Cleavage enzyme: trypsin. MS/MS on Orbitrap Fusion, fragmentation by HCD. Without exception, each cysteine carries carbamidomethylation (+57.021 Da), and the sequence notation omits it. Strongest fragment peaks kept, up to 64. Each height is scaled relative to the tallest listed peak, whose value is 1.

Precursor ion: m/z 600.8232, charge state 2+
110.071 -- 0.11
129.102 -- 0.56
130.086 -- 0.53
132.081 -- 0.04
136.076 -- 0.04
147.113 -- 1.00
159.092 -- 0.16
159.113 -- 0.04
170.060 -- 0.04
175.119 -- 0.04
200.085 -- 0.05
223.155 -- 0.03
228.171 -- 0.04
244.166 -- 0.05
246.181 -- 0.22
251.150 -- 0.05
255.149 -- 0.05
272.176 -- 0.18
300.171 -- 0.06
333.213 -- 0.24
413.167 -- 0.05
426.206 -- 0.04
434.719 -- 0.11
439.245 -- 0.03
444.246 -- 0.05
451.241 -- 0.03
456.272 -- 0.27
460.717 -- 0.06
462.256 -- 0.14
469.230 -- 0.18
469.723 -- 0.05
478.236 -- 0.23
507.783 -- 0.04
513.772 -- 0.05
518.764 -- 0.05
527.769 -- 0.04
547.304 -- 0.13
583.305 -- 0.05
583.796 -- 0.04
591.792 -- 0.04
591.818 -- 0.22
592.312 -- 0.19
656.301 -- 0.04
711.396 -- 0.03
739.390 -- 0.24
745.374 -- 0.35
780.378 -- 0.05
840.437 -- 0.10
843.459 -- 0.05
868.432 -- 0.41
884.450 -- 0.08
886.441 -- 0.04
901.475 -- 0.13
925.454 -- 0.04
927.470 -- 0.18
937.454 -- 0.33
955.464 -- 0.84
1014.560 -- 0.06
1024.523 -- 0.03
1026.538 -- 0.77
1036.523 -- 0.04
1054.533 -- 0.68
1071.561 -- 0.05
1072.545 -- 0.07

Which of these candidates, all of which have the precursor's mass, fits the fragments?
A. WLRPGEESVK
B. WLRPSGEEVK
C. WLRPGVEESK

A, i.e. WLRPGEESVK. Series b and y, matched ions: 18 for A, 13 for B and 10 for C.

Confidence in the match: almost certain
Annotated peaks:
y1-H2O+	129.10
y1-NH3+	130.09
y1+	147.11
immonium W	159.09
y2-H2O+	228.17
y2+	246.18
a2+	272.18
b2+	300.17
y3+	333.21
int(PGEE)	413.17
b7-NH3++	426.21
b7++	434.72
b3-NH3+	439.25
y4-H2O+	444.25
y8++	451.24
b3+	456.27
y4+	462.26
b8-H2O++	469.23
b8-NH3++	469.72
b8++	478.24
y9++	507.78
b9-H2O++	518.76
b9++	527.77
parent-H2O++	591.82
parent-NH3++	592.31
a6+	711.40
b6+	739.39
y7+	745.37
a7+	840.44
b7+	868.43
y8-NH3+	884.45
y8+	901.48
a8+	927.47
b8-H2O+	937.45
b8+	955.46
y9+	1014.56
a9+	1026.54
b9-H2O+	1036.52
b9+	1054.53